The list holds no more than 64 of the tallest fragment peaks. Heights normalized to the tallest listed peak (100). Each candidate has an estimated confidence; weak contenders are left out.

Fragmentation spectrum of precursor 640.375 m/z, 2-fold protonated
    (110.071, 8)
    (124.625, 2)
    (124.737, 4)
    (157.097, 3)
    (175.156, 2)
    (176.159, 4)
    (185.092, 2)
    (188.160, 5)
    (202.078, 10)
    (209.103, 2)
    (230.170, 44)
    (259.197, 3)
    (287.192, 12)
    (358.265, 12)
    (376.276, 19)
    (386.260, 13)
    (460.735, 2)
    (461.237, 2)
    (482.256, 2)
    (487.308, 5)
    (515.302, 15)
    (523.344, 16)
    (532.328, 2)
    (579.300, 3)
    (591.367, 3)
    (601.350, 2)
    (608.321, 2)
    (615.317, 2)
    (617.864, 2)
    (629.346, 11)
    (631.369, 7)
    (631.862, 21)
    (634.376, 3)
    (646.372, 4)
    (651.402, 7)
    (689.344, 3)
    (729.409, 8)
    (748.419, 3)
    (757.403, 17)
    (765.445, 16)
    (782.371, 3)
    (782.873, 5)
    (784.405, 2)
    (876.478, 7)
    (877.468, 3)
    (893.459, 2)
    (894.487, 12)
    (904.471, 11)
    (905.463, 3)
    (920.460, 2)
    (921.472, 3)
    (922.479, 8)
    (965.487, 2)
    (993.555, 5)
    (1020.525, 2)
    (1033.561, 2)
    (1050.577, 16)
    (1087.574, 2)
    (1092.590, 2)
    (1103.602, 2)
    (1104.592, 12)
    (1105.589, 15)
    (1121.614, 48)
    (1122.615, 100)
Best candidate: [TMT6plex]-GVENQFK[TMT6plex] (confidence 99%)
Modified residues: a TMT 6/10/11-plex tag on the N-terminus and a TMT 6/10/11-plex tag on K7; Matched intensity: 47%; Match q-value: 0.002; Observed mass: 1278.735 Da; Residues whose order the peaks leave open: none
Assignments:
376.276 y1
523.344 y2
651.402 y3
765.445 y4
894.487 y5
993.555 y6
287.192 b1
386.260 b2
515.302 b3
629.346 b4
757.403 b5
904.471 b6
634.376 y3-NH3
748.419 y4-NH3
876.478 y5-H2O
877.468 y5-NH3
259.197 a1
358.265 a2
487.308 a3
601.350 a4
729.409 a5
631.369 prec-H2O++
631.862 prec-NH3++
230.170 whole tag

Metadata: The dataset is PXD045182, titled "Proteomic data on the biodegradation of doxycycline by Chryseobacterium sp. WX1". Derived from Chryseobacterium sp. P567. Recorded for this sample: strain: WX1; material: cells; time: 24 h; medium: doxycycline degradation medium. Protease: trypsin. MS2 spectra: HCD, acquired on Orbitrap Exploris 480.